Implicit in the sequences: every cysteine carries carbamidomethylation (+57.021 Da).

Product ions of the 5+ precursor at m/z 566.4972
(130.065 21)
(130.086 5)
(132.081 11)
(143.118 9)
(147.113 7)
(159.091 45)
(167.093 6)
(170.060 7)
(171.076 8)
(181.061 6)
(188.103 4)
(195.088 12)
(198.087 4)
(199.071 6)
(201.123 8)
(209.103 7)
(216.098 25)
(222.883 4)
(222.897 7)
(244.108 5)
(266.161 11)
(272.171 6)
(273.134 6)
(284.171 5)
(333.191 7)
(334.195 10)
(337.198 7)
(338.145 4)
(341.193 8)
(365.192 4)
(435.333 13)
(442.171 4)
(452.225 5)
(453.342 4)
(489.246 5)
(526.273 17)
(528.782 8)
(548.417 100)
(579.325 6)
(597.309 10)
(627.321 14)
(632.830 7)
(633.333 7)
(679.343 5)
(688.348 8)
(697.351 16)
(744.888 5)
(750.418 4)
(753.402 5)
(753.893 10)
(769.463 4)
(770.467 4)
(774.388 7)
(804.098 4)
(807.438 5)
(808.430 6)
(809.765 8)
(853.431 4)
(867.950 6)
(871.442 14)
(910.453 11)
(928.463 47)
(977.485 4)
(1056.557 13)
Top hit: TNWGIGHSIKDILEAHKGPFTGQGHK
ID confidence: 0.99
Molecular formula: C127H194N38O36 | Calculated mass: 2827.4518 Da | Mass error: -0.8 ppm | Bonds covered: 16 of 25 | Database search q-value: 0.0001 | Neutral mass: 2827.450 Da
Ion assignments: y1-NH3+ 130.086, y1+ 147.113, imm(W) 159.091, internal GH-CO 167.093, a2+ 188.103, internal GH 195.088, b2-H2O+ 198.087, b2-NH3+ 199.071, internal SI 201.123, internal AH 209.103, b2+ 216.098, internal WG 244.108, y2-H2O+ 266.161, y2+ 284.171, internal AHK 337.198, internal EAH 338.145, y3+ 341.193, internal GIGH 365.192, b4-NH3+ 442.171, y4-NH3+ 452.225, y5+ 526.273, y10++ 528.782, y11++ 597.309, y6+ 627.321, y12++ 632.830, y12++ iso1 633.333, y13-H2O++ 688.348, y13++ 697.351, y14-H2O++ 744.888, y14++ 753.893, y7+ 774.388, y23+++ 809.765, y8-H2O+ 853.431, y16++ 867.950, y8+ 871.442, y9-H2O+ 910.453, y9+ 928.463, y10+ 1056.557

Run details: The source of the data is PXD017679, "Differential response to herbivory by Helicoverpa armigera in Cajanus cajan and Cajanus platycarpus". Source species: Cajanus cajan. Leaf protein extraction, FASP digestion with trypsin, C18 stage-tip cleanup, LC-MS/MS on Q Exactive HF. Conditions of this sample: material: leaf. Enzyme used for proteolysis: trypsin. Source instrument: Q Exactive HF.